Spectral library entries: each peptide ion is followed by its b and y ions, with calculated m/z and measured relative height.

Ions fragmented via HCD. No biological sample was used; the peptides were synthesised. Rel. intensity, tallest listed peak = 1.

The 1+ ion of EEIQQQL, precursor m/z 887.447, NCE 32
- 132.102(0.09) y1
- 259.092(1.00) b2
- 260.160(0.19) y2
- 372.177(0.29) b3
- 388.219(0.20) y3
- 500.235(0.22) b4
- 516.278(0.04) y4
- 628.294(0.21) b5
- 756.352(0.04) b6

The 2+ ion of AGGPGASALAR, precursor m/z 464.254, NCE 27
- 129.066(0.03) b2
- 175.119(0.03) y1
- 186.087(0.04) b3
- 246.156(0.03) y2
- 283.140(0.07) b4
- 340.162(0.07) b5
- 359.240(0.04) y3
- 371.714(1.00) y8^2
- 400.225(0.32) y9^2
- 411.199(0.07) b6
- 428.735(0.04) y10^2
- 430.277(0.10) y4
- 498.231(0.01) b7
- 517.309(0.44) y5
- 588.346(0.15) y6
- 645.368(0.32) y7
- 742.421(0.09) y8
- 799.442(0.04) y9
- 856.464(0.02) y10

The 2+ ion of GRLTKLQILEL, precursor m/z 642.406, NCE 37
- 132.102(0.14) y1
- 214.130(0.17) b2
- 261.145(0.12) y2
- 278.682(0.05) b5^2
- 327.214(0.11) b3
- 335.224(0.23) b6^2
- 374.229(0.05) y3
- 399.253(0.42) b7^2
- 428.262(0.41) b4
- 455.795(0.67) b8^2
- 512.337(0.17) b9^2
- 556.357(0.52) b5
- 576.859(0.07) b10^2
- 669.441(0.61) b6
- 797.499(1.00) b7
- 910.583(0.49) b8
- 1023.667(0.18) b9
- 1152.710(0.06) b10

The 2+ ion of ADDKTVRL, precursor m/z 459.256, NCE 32
- 132.102(0.01) y1
- 187.071(0.16) b2
- 288.203(0.07) y2
- 302.098(0.05) b3
- 308.711(0.17) y5^2
- 366.224(0.47) y6^2
- 387.271(0.20) y3
- 393.709(0.12) b7^2
- 423.738(0.30) y7^2
- 430.193(0.02) b4
- 488.319(1.00) y4
- 531.241(0.02) b5
- 616.414(0.27) y5
- 731.441(0.28) y6
- 846.468(0.09) y7

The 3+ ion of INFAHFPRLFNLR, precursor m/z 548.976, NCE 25
- 228.134(0.06) b2
- 375.203(0.02) b3
- 458.280(0.02) y7^2
- 531.814(0.03) y8^2
- 548.806(0.04) b9^2
- 549.314(1.00) y4
- 600.343(0.07) y9^2
- 635.862(0.09) y10^2
- 709.396(0.20) y11^2
- 766.418(0.14) y12^2

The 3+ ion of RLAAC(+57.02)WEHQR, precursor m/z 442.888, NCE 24
- 175.119(0.20) y1
- 220.622(0.34) y3^2
- 270.192(0.01) b2
- 285.143(0.07) y4^2
- 286.652(0.04) b5^2
- 303.178(0.29) y2
- 341.230(0.10) b3
- 378.183(0.11) y5^2
- 379.692(0.04) b6^2
- 412.267(0.41) b4
- 440.236(1.00) y3
- 444.213(0.04) b7^2
- 458.198(0.09) y6^2
- 493.717(0.03) y7^2
- 512.743(0.16) b8^2
- 529.235(0.04) y8^2
- 569.279(0.58) y4
- 572.297(0.79) b5
- 576.772(0.10) b9^2
- 585.777(0.11) y9^2
- 755.358(0.30) y5
- 758.377(0.31) b6
- 887.419(0.23) b7
- 915.389(0.03) y6
- 1057.463(0.02) y8

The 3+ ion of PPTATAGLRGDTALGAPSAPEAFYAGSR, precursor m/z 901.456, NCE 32
- 175.119(0.08) y1
- 195.113(0.06) b2
- 262.151(0.01) y2
- 296.160(0.07) b3
- 319.172(0.04) y3
- 367.198(0.07) b4
- 390.210(0.07) y4
- 468.245(0.04) b5
- 499.241(0.27) y9^2
- 519.272(0.13) b11^2
- 534.759(0.06) y10^2
- 539.282(0.05) b6
- 553.273(0.11) y5
- 569.796(0.04) b12^2
- 596.304(0.04) b7
- 605.315(0.13) b13^2
- 626.801(0.41) y12^2
- 661.857(0.16) b14^2
- 690.367(0.27) b15^2
- 700.341(0.12) y6
- 709.388(0.02) b8
- 725.886(0.57) b16^2
- 771.378(0.21) y7
- 774.412(0.05) b17^2
- 817.928(0.11) b18^2
- 853.447(0.13) b19^2
- 865.489(0.02) b9
- 900.421(0.11) y8
- 966.495(0.03) b21^2
- 997.474(1.00) y9
- 1037.537(0.03) b11
- 1068.511(0.17) y10
- 1075.547(0.02) b23^2
- 1082.543(0.07) y22^2
- 1118.061(0.07) y23^2
- 1138.585(0.02) b12
- 1155.543(0.22) y11
- 1168.585(0.12) y24^2
- 1192.598(0.03) b25^2
- 1204.104(0.10) y25^2
- 1209.622(0.05) b13
- 1252.596(0.70) y12
- 1254.628(0.31) y26^2
- 1303.154(0.34) y27^2
- 1322.706(0.06) b14
- 1379.728(0.05) b15
- 1380.654(0.17) y14
- 1450.765(0.21) b16
- 1493.738(0.03) y15
- 1665.823(0.05) y17
- 1705.887(0.03) b19

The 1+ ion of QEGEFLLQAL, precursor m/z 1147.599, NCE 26
- 132.102(0.03) y1
- 258.108(0.10) b2
- 315.130(0.05) b3
- 331.198(0.20) y3
- 444.173(0.22) b4
- 444.282(0.12) y4
- 557.366(0.12) y5
- 591.241(0.33) b5
- 704.325(0.83) b6
- 704.434(0.10) y6
- 817.409(1.00) b7
- 890.498(0.08) y8
- 945.468(0.88) b8
- 1016.505(0.87) b9

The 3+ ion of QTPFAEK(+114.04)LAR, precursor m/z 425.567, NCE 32
- 175.119(0.42) y1
- 180.124(0.02) y3^2
- 230.114(0.12) b2
- 246.156(0.69) y2
- 301.193(0.05) y4^2
- 359.240(1.00) y3
- 365.714(0.03) y5^2
- 401.233(0.05) y6^2
- 474.767(0.06) y7^2
- 523.293(0.35) y8^2
- 601.378(0.44) y4
- 730.421(0.38) y5
- 801.458(0.71) y6
- 948.526(0.45) y7